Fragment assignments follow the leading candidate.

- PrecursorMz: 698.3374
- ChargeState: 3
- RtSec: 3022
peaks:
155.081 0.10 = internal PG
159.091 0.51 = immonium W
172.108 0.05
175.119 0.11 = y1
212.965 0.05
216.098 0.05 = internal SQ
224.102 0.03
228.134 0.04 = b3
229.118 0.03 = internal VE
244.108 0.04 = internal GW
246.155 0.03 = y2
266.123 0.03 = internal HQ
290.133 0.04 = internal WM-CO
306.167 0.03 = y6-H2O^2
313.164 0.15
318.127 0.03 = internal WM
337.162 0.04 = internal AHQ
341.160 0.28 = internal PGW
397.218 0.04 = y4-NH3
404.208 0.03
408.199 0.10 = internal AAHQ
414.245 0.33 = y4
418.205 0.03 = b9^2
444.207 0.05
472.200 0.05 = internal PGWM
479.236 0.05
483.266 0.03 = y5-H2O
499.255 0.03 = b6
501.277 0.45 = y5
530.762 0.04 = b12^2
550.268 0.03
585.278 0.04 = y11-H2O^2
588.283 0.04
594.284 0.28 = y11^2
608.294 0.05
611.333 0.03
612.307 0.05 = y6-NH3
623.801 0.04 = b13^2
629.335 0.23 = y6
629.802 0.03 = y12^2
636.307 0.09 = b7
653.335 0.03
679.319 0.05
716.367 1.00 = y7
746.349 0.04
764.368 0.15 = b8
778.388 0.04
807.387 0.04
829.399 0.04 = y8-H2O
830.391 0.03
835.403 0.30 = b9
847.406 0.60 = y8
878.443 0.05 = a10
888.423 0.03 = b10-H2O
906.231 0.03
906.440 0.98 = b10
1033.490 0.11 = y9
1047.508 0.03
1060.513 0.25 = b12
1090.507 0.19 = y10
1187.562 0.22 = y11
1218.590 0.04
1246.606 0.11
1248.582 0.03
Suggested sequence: GAVEAAHQAAPGWMSQSPAAR
Match confidence: 0.99
Other possibilities: none in contention
Elemental formula: C89H137N29O28S | Precursor error: -0.2 ppm | Intensity explained: 87% | Bonds covered: 15 of 20 | Source protein: Aldehyde dehydrogenase family 16 member A1 (ALDH16A1, A6QR56) | Organism: Bos taurus | Precursor neutral mass: 2091.990 Da

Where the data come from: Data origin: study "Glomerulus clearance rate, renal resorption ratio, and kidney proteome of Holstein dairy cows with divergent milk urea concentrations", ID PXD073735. Sample: Bos taurus. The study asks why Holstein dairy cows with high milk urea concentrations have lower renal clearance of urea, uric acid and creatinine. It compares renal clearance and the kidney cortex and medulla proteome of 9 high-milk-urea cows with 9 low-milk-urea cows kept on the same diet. Conditions of this sample: strain: German Holstein; material: kidney cortex and medulla; medium: total mixed ration, 15% crude protein. Enzymatic digestion was performed using trypsin. Instrument | Q Exactive HF.